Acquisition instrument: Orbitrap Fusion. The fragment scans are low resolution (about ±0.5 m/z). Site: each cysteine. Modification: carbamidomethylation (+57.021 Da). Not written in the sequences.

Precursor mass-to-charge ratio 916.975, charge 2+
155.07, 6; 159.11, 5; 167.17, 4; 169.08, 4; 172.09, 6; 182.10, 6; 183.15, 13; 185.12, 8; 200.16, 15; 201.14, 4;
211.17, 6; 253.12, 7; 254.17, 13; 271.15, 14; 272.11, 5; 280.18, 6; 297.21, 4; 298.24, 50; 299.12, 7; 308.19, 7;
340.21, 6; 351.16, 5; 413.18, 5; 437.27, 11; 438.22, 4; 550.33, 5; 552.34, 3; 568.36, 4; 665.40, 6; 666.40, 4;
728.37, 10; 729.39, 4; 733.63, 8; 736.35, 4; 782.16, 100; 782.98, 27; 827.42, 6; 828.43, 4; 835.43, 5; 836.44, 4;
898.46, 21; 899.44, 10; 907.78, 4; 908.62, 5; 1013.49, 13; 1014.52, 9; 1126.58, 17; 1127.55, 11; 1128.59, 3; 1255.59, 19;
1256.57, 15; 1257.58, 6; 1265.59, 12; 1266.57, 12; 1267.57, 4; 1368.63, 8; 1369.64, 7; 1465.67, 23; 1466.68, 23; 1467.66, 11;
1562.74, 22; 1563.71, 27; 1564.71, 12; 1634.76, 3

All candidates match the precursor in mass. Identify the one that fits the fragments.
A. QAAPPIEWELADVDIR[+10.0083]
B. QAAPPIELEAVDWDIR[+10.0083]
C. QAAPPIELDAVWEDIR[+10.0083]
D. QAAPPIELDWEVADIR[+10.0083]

Result: C, QAAPPIELDAVWEDIR[+10.0083]. b and y ions with a match: 12 for A, 13 for B, 16 for C and 14 for D.

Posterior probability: 99%
Peaks accounted for: 185.12 (y1 +R[+10.0083]) | 298.24 (y2 +I) | 413.18 (y3 +D) | 728.37 (y5 +WE) | 827.42 (y6 +V) | 898.46 (y7 +A) | 1013.49 (y8 +D) | 1126.58 (y9 +L) | 1255.59 (y10 +E) | 1368.63 (y11 +I) | 1465.67 (y12 +P) | 733.63 (y12++) | 1562.74 (y13 +P) | 782.16 (y13++) | 200.16 (b2 +QA) | 271.15 (b3 +A) | 167.17 (y1-H2O) | 280.18 (y2-H2O) | 182.10 (b2-H2O) | 183.15 (b2-NH3) | 253.12 (b3-H2O) | 254.17 (b3-NH3) | 351.16 (b4-NH3) | 172.09 (a2) | 340.21 (a4) | 437.27 (a5) | 550.33 (a6) | 159.11 (W immonium) | 729.39 (y5 isotope) | 899.44 (y7 isotope) | 1014.52 (y8 isotope) | 1127.55 (y9 isotope) | 1256.57 (y10 isotope) | 1369.64 (y11 isotope) | 1466.68 (y12 isotope) | 1563.71 (y13 isotope)